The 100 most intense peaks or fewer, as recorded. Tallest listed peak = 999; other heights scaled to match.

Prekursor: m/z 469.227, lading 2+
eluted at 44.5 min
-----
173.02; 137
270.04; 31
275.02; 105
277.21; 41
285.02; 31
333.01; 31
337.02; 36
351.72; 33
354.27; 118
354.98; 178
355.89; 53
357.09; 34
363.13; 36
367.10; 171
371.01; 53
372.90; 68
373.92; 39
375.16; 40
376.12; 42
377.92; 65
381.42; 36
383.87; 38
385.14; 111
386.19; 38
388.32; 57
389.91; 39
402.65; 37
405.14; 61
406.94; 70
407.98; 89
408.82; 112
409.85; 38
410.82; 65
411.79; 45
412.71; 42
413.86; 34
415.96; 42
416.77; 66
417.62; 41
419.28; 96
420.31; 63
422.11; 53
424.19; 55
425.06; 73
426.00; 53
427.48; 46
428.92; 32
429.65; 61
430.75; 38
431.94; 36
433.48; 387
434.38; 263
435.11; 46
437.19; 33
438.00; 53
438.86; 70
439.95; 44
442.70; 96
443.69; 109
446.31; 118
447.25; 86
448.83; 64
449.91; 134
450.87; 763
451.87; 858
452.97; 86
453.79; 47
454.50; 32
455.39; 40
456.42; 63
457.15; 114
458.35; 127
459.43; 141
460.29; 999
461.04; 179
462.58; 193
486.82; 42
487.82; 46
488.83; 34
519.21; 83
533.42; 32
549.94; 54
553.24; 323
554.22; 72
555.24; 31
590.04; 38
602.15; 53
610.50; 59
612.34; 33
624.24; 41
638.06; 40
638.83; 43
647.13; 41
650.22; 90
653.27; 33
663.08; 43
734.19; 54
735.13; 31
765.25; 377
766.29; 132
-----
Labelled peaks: 275.02 = y3 +AGK, 519.21 = y5 +MI, 650.22 = y6 +M, 765.25 = y7 +D, 433.48 = y8²⁺ +T, 173.02 = b2 +AT, 419.28 = b4 +DM, 734.19 = b7 +MIA, 270.04 = b3-H2O, 460.29 = prec-H2O²⁺, 735.13 = b7 iso1, 766.29 = y7 iso1
Likeliest peptide: ATDMMIAGK
Confidence: 99%
PTMs: none; Calculated mass: 936.4409 Da; Intensity explained: 25%; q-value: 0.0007; Residues the ladder does not order: M5-I6, G8-K9

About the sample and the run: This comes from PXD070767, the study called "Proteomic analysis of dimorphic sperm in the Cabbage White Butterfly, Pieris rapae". Sample organism: Pieris rapae rapae. Recorded for this sample: health: wild-caught adult male. Protease for the digest: trypsin. Spectra were recorded on Orbitrap Fusion Lumos using CID fragmentation. Fragment tolerance: 0.5 m/z.